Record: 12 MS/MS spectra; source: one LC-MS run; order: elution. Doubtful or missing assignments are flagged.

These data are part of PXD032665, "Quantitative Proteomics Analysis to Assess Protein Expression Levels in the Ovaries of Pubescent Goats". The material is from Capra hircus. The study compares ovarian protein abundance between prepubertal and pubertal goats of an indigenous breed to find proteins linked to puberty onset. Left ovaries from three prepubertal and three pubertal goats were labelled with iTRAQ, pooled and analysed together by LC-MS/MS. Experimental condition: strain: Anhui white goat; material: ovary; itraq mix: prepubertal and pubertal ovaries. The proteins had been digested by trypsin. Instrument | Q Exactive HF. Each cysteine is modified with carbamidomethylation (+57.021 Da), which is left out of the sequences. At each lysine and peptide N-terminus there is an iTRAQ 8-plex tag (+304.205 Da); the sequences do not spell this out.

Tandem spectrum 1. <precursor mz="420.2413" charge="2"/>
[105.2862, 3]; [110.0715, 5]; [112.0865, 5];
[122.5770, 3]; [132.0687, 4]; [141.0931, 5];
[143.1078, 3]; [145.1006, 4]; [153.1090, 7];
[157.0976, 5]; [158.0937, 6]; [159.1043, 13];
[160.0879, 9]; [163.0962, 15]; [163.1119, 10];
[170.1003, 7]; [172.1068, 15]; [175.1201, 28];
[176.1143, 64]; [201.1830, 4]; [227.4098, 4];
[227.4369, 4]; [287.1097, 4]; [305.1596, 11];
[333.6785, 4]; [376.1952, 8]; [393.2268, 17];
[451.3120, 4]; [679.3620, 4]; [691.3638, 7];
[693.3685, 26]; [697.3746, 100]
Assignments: no assignments
Match: no peptide assigned

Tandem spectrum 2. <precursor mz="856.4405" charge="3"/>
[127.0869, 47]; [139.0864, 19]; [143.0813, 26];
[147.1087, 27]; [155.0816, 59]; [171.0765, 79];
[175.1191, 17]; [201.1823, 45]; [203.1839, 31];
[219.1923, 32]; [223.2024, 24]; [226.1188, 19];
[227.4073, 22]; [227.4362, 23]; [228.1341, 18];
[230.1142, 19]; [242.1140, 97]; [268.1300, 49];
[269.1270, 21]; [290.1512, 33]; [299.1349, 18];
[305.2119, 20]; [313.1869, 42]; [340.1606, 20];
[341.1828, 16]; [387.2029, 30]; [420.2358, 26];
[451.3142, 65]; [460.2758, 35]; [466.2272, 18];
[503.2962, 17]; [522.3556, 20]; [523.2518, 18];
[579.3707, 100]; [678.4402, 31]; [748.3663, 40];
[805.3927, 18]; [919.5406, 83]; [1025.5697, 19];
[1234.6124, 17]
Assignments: no assignments
Match: unknown

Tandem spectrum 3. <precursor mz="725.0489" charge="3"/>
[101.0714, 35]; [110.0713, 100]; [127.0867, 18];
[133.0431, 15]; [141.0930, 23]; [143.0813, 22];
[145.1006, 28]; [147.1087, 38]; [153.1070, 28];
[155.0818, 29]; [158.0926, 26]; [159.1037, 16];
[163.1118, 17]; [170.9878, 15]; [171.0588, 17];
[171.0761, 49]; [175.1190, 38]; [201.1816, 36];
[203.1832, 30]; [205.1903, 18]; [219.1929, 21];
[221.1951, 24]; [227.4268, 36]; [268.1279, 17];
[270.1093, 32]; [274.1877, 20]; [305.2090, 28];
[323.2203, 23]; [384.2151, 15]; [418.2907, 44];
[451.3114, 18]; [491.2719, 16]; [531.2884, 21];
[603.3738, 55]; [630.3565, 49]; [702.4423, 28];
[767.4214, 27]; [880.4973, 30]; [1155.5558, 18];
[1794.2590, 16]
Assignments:
  175.1190 y(1)
  274.1877 y(2)
  531.2884 y(4)
  630.3565 y(5)
  767.4214 y(6)
  384.2151 y(6)²⁺
  880.4973 y(7)
  1155.5558 y(9)
  418.2907 b(1)
  603.3738 b(3)
  702.4423 b(4)
  158.0926 y(1)-NH3
  101.0714 immonium Q
  110.0713 immonium H
  133.0431 immonium C(cam)
Match: LQGVQSTCDLHVQEVR - confident, 99%
PTMs: only the fixed ones | Calculated mass: 2172.1264 Da | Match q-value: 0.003

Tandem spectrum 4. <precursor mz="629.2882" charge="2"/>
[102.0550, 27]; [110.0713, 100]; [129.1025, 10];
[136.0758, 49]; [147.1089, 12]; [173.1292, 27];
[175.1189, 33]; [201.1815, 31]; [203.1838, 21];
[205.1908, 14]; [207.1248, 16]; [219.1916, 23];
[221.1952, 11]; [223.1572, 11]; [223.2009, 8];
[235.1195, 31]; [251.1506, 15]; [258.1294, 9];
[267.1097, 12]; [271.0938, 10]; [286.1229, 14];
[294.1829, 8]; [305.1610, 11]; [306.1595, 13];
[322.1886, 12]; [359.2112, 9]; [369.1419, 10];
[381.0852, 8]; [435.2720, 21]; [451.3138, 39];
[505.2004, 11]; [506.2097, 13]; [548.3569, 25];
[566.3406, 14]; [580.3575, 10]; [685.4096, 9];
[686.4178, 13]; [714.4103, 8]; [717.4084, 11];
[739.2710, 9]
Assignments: no assignments
Match: unassigned

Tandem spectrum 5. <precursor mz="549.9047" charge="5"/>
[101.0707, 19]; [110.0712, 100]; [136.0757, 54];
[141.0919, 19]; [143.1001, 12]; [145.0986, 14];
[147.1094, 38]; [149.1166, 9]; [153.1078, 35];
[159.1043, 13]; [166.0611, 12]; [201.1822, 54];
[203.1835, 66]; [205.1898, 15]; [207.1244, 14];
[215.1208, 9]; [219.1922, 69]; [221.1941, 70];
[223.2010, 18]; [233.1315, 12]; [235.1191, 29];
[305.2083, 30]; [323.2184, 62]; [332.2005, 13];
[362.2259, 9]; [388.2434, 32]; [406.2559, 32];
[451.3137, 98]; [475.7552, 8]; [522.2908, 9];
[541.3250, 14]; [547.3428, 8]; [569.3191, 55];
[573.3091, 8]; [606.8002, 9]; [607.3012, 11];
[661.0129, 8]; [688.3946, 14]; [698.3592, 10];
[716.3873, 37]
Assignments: no assignments
Match: no peptide assigned

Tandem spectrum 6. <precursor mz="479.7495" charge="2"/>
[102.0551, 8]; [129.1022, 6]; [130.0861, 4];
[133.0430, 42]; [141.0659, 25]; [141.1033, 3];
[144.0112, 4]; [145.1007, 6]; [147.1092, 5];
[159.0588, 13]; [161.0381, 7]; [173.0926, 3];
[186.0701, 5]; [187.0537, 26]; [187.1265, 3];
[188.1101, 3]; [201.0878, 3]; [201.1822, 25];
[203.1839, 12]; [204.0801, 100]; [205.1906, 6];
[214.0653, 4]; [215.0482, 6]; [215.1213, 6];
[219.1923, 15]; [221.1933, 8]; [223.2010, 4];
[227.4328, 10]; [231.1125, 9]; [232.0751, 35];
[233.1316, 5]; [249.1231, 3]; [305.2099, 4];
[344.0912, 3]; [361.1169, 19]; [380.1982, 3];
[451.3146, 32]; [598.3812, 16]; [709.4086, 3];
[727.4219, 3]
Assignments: no assignments
Match: unassigned

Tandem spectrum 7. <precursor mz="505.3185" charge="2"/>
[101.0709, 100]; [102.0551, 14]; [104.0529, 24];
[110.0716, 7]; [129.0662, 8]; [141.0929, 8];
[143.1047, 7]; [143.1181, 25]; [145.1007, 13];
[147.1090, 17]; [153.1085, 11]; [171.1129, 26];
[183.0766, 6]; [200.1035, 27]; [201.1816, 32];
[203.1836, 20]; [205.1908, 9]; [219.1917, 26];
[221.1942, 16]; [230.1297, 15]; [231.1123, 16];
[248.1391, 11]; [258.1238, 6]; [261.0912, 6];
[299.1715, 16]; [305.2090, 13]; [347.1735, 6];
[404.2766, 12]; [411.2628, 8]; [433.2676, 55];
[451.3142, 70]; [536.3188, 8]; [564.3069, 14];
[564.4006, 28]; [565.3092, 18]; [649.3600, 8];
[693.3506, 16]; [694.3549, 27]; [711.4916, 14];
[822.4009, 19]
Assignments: no assignments
Match: unidentified

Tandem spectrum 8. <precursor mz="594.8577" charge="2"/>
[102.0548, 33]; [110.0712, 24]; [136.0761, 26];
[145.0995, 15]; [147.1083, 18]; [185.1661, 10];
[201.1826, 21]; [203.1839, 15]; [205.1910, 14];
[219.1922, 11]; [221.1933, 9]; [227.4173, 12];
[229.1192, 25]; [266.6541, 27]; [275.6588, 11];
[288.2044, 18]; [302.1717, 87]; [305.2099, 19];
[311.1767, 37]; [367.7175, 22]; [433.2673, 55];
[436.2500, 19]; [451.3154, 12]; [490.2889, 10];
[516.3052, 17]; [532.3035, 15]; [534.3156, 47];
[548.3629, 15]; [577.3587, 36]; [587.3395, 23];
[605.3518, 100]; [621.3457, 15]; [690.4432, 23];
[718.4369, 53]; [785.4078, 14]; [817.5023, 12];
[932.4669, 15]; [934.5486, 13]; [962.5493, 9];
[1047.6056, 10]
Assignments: no assignments
Match: no confident match

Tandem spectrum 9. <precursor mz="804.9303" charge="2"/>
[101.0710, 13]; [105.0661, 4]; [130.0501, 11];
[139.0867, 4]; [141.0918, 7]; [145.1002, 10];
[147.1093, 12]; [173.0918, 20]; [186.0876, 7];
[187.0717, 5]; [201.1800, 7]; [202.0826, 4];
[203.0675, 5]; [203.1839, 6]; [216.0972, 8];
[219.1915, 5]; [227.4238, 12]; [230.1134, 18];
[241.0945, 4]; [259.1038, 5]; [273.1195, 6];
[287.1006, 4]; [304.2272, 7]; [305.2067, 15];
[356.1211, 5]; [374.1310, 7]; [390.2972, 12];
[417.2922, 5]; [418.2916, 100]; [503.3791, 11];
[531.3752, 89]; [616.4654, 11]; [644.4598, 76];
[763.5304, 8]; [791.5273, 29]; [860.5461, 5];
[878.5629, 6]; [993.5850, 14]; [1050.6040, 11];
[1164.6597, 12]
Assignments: no assignments
Match: unknown

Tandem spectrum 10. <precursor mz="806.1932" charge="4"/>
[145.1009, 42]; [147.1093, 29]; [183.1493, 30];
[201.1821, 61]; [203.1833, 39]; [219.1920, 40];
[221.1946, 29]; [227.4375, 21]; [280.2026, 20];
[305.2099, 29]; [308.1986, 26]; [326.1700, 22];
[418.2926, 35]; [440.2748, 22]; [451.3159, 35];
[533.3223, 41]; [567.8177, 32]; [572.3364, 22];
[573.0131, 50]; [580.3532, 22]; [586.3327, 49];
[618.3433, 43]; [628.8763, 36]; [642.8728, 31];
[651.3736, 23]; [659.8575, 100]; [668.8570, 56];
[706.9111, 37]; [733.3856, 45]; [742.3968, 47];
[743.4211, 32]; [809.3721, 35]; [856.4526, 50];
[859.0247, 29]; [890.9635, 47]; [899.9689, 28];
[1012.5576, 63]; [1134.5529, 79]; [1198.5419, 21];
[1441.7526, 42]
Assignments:
  451.3159 y(1)
  580.3532 y(2)
  743.4211 y(3)
  1012.5576 y(6)
  567.8177 b(7)²⁺
  618.3433 b(8)²⁺
  668.8570 b(9)²⁺
  742.3968 b(10)²⁺
  856.4526 b(12)²⁺
  899.9689 b(13)²⁺
  659.8575 b(9)-H2O²⁺
  733.3856 b(10)-H2O²⁺
  890.9635 b(13)-H2O²⁺
  305.2099 cleaved tag
Match: SRDVMLQTTFLDSINALPTAYEK - probable, 90%
PTMs: only the fixed ones | Calculated mass: 3220.7263 Da | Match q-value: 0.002

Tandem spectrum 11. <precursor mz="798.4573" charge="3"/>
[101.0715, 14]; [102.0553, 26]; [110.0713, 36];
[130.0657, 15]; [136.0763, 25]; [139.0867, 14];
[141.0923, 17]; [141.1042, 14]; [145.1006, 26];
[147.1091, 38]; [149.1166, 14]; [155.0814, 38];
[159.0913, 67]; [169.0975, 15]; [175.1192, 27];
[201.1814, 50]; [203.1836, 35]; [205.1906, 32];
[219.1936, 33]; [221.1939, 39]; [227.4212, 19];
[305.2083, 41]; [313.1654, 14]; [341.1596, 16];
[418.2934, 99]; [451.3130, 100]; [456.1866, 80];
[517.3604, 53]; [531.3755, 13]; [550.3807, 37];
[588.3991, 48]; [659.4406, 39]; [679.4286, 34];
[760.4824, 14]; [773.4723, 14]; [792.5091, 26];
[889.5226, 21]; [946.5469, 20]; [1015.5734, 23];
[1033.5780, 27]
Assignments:
  451.3130 y(1)
  550.3807 y(2)
  679.4286 y(3)
  792.5091 y(4)
  418.2934 b(1)
  517.3604 b(2)
  588.3991 b(3)
  659.4406 b(4)
  760.4824 b(5)
  889.5226 b(6)
  946.5469 b(7)
  1033.5780 b(8)
  1015.5734 b(8)-H2O
  155.0814 internal PG
  341.1596 internal PGW
  456.1866 internal PGWD
  102.0553 immonium E
  159.0913 immonium W
  305.2083 cleaved tag
Match: LVAATEGSPGWDILEVK - confident, 99%
PTMs: only the fixed ones | Calculated mass: 2392.3463 Da | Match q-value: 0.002 | From protein: WD repeat-containing protein 41 (WDR41, A0A452FRZ9)

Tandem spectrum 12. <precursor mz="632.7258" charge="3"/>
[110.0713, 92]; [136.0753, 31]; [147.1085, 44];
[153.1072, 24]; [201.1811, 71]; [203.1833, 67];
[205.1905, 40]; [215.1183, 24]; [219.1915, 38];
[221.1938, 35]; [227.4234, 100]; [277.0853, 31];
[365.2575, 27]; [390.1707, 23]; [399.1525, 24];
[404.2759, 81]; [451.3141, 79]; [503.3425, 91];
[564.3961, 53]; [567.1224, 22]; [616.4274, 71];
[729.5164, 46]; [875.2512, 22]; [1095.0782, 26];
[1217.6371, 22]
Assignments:
  451.3141 y(1)
  564.3961 y(2)
  404.2759 b(1)
  503.3425 b(2)
  616.4274 b(3)
  729.5164 b(4)
Match: VVILM(+15.99)EVEVLK - probable, 90%
PTMs: oxidation on M5 | Calculated mass: 1895.1627 Da | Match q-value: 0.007 | From protein: Replication protein A subunit (RPA1, A0A452G6Q8)